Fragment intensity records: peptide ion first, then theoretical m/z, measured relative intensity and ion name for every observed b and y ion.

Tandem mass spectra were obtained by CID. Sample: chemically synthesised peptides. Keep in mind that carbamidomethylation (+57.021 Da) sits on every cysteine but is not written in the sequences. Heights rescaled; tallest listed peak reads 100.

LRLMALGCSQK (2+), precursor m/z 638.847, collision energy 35
  270.192 <16> <b2+>
  362.203 <26> <y3+>
  383.277 <5> <b3+>
  458.249 <5> <b8++>
  501.765 <5> <b9++>
  514.317 <37> <b4+>
  522.234 <11> <y4+>
  565.794 <5> <b10++>
  579.255 <68> <y5+>
  585.354 <53> <b5+>
  692.340 <32> <y6+>
  698.438 <100> <b6+>
  755.460 <47> <b7+>
  763.377 <32> <y7+>
  894.417 <21> <y8+>
  915.490 <58> <b8+>
  1002.522 <37> <b9+>
  1007.501 <53> <y9+>
  1130.581 <79> <b10+>

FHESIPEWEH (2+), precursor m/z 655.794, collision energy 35
  285.119 <54> <y2+>
  307.650 <2> <b5++>
  349.151 <3> <y5++>
  414.177 <27> <b3+>
  420.698 <3> <b7++>
  449.209 <4> <y7++>
  471.199 <13> <y3+>
  501.209 <9> <b4+>
  513.730 <4> <y8++>
  513.738 <3> <b8++>
  578.259 <10> <b9++>
  582.259 <28> <y9++>
  600.241 <8> <y4+>
  614.293 <59> <b5+>
  697.294 <100> <y5+>
  711.346 <5> <b6+>
  810.378 <10> <y6+>
  840.389 <5> <b7+>
  897.410 <26> <y7+>
  1026.468 <57> <b8+>
  1155.510 <20> <b9+>
  1163.512 <1> <y9+>

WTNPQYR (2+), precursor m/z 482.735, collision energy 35
  175.119 <5> <y1+>
  282.150 <8> <y4++>
  288.134 <33> <b2+>
  338.182 <12> <y2+>
  339.172 <10> <y5++>
  402.177 <13> <b3+>
  466.241 <10> <y3+>
  499.230 <2> <b4+>
  563.294 <74> <y4+>
  627.289 <1> <b5+>
  677.337 <100> <y5+>
  778.384 <15> <y6+>
  790.352 <5> <b6+>

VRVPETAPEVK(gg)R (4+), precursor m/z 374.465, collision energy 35
  172.780 <6> <y3+++>
  175.119 <18> <y1+>
  178.126 <2> <b3++>
  209.132 <6> <y2++>
  248.145 <53> <y5+++>
  256.177 <12> <b2+>
  258.666 <25> <y3++>
  271.824 <13> <y6+++>
  291.174 <93> <b5++>
  305.507 <23> <y7+++>
  323.188 <3> <y4++>
  341.698 <94> <b6++>
  348.521 <2> <y8+++>
  377.216 <5> <b7++>
  380.872 <15> <y9+++>
  407.233 <63> <y6++>
  413.895 <6> <y10+++>
  417.257 <63> <y2+>
  425.743 <5> <b8++>
  440.914 <4> <b11+++>
  452.298 <1> <b4+>
  457.756 <74> <y7++>
  465.928 <10> <y11+++>
  490.264 <17> <b9++>
  516.325 <100> <y3+>
  522.278 <13> <y8++>
  539.798 <3> <b10++>
  570.804 <2> <y9++>
  581.341 <23> <b5+>
  645.368 <32> <y4+>
  682.388 <11> <b6+>
  742.421 <6> <y5+>
  753.425 <12> <b7+>

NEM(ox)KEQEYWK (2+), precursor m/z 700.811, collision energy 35
  244.093 <10> <b2+>
  333.192 <30> <y2+>
  391.128 <10> <b3+>
  496.255 <45> <y3+>
  579.268 <100> <y8++>
  625.298 <20> <y4+>
  627.758 <5> <b9++>
  643.790 <10> <y9++>
  648.266 <20> <b5+>
  753.357 <30> <y5+>
  776.324 <10> <b6+>
  882.399 <65> <y6+>
  905.367 <25> <b7+>
  1010.494 <35> <y7+>
  1068.430 <25> <b8+>
  1157.530 <15> <y8+>
  1254.510 <20> <b9+>

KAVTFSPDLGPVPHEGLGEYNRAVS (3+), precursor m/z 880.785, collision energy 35
  299.208 <6> <b3+>
  355.185 <1> <y6++>
  366.208 <2> <b7++>
  400.255 <1> <b4+>
  448.217 <2> <y8++>
  480.263 <2> <b9++>
  504.759 <2> <y9++>
  508.774 <4> <b10++>
  533.270 <2> <y10++>
  546.299 <5> <y5+>
  547.324 <14> <b5+>
  557.301 <10> <b11++>
  597.791 <5> <y11++>
  606.835 <7> <b12++>
  634.356 <10> <b6+>
  655.361 <7> <b13++>
  666.321 <12> <y12++>
  709.363 <16> <y6+>
  714.847 <100> <y13++>
  723.891 <17> <b14++>
  764.381 <5> <y14++>
  788.412 <28> <b15++>
  812.908 <31> <y15++>
  816.923 <23> <b16++>
  838.405 <17> <y7+>
  841.418 <22> <y16++>
  846.436 <84> <b8+>
  873.465 <5> <b17++>
  895.427 <19> <y8+>
  897.960 <68> <y17++>
  901.975 <9> <b18++>
  955.474 <6> <y18++>
  959.520 <9> <b9+>
  966.497 <14> <b19++>
  1004.000 <63> <y19++>
  1008.511 <5> <y9+>
  1016.541 <15> <b10+>
  1047.516 <51> <y20++>
  1048.028 <12> <b20++>
  1065.532 <28> <y10+>
  1105.050 <4> <b21++>
  1113.594 <5> <b11+>
  1121.050 <27> <y21++>
  1171.574 <46> <y22++>
  1183.100 <4> <b22++>
  1194.575 <25> <y11+>
  1212.662 <54> <b12+>
  1218.619 <4> <b23++>
  1221.108 <36> <y23++>
  1256.627 <37> <y24++>
  1268.153 <2> <b24++>
  1309.715 <2> <b13+>
  1331.634 <4> <y12+>
  1428.687 <25> <y13+>
  1446.774 <2> <b14+>
  1527.755 <4> <y14+>
  1681.829 <2> <y16+>

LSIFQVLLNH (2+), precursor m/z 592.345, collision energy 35
  201.123 <12> <b2+>
  270.120 <24> <y2+>
  298.182 <3> <y5++>
  314.207 <15> <b3+>
  362.211 <7> <y6++>
  383.204 <85> <y3+>
  435.745 <12> <y7++>
  461.276 <53> <b4+>
  492.287 <51> <y8++>
  496.288 <100> <y4+>
  535.803 <80> <y9++>
  595.356 <3> <y5+>
  688.403 <44> <b6+>
  723.415 <58> <y6+>
  801.487 <49> <b7+>
  870.483 <97> <y7+>
  914.571 <14> <b8+>
  983.567 <31> <y8+>
  1028.614 <3> <b9+>
  1070.599 <15> <y9+>

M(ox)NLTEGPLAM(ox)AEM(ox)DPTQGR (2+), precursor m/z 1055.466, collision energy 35
  360.199 <4> <y3+>
  375.170 <13> <b3+>
  461.247 <2> <y4+>
  476.217 <6> <b4+>
  558.299 <82> <y5+>
  605.260 <11> <b5+>
  662.281 <5> <b6+>
  673.326 <19> <y6+>
  724.829 <6> <y13++>
  753.340 <7> <y14++>
  817.861 <6> <y15++>
  820.362 <20> <y7+>
  868.385 <22> <y16++>
  872.418 <11> <b8+>
  924.927 <33> <y17++>
  943.455 <19> <b9+>
  949.404 <21> <y8+>
  981.948 <3> <y18++>
  1020.441 <48> <y9+>
  1090.491 <12> <b10+>
  1161.528 <8> <b11+>
  1167.477 <65> <y10+>
  1238.514 <58> <y11+>
  1290.570 <9> <b12+>
  1351.598 <3> <y12+>
  1437.606 <12> <b13+>
  1448.651 <44> <y13+>
  1505.672 <100> <y14+>
  1552.633 <43> <b14+>
  1634.715 <28> <y15+>
  1735.763 <25> <y16+>
  1750.733 <4> <b16+>
  1848.847 <2> <y17+>
  1878.792 <11> <b17+>
  1935.813 <4> <b18+>

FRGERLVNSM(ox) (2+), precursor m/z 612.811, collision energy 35
  253.085 <5> <y2+>
  304.177 <12> <b2+>
  323.675 <7> <b5++>
  361.198 <1> <b3+>
  367.128 <9> <y3+>
  368.195 <4> <y6++>
  380.217 <12> <b6++>
  429.751 <15> <b7++>
  461.227 <4> <y8++>
  466.197 <14> <y4+>
  486.772 <100> <b8++>
  490.241 <35> <b4+>
  530.288 <41> <b9++>
  539.277 <89> <y9++>
  579.281 <11> <y5+>
  646.342 <12> <b5+>
  735.382 <26> <y6+>
  759.426 <3> <b6+>
  858.494 <11> <b7+>
  864.424 <3> <y7+>
  921.446 <31> <y8+>
  1059.569 <3> <b9+>
  1077.547 <3> <y9+>

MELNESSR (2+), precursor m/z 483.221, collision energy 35
  175.119 <2> <y1+>
  261.090 <51> <b2+>
  262.151 <8> <y2+>
  349.183 <17> <y3+>
  353.180 <5> <y6++>
  374.174 <17> <b3+>
  417.701 <3> <y7++>
  478.226 <9> <y4+>
  592.269 <35> <y5+>
  617.260 <5> <b5+>
  704.292 <5> <b6+>
  705.353 <100> <y6+>
  834.395 <15> <y7+>

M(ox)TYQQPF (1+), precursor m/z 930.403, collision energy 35
  391.198 <3> <y3+>
  412.154 <8> <b3+>
  519.256 <3> <y4+>
  540.212 <11> <b4+>
  668.271 <100> <b5+>
  682.320 <3> <y5+>
  765.324 <3> <b6+>